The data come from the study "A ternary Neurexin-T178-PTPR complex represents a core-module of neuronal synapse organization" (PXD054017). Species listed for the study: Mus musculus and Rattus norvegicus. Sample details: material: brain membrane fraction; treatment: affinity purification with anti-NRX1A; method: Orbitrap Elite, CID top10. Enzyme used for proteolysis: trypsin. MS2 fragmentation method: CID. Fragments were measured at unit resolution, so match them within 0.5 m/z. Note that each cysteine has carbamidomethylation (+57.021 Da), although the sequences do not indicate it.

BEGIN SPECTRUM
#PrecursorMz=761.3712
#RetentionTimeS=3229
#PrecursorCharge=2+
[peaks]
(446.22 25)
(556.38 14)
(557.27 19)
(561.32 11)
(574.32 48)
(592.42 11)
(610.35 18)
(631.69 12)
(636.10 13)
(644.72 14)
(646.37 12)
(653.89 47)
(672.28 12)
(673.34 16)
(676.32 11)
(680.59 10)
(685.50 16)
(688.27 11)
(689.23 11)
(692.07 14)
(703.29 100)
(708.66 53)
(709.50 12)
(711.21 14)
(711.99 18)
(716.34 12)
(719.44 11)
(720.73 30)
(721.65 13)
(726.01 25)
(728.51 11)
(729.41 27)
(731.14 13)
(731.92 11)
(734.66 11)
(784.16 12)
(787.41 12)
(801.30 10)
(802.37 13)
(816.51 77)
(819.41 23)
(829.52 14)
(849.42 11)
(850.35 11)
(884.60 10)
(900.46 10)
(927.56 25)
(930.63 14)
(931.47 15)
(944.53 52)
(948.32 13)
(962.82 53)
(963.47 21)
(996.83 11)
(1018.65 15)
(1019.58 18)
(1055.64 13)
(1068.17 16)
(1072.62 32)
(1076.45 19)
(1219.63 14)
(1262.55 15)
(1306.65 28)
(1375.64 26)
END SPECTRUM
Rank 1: TNSM[+15.9949]QQLEQWIK - 99%
Elemental formula: C65H104N18O22S
Monoisotopic mass: 1520.7293 Da
Error: -1.0 ppm
Explained intensity: 48%
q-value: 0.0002
Observed mass: 1520.728 Da
Peak identities: y3 446.22 | y4-H2O 556.38 | y4-NH3 557.27 | y4 574.32 | y9^2 610.35 | y10^2 653.89 | b6-H2O 688.27 | b6-NH3 689.23 | y5 703.29 | b7-H2O 801.30 | b7-NH3 802.37 | y6 816.51 | b7 819.41 | b8-NH3 931.47 | y7 944.53 | b8 948.32 | y8 1072.62 | b9 1076.45 | y9 1219.63 | b10 1262.55 | y10 1306.65 | b11 1375.64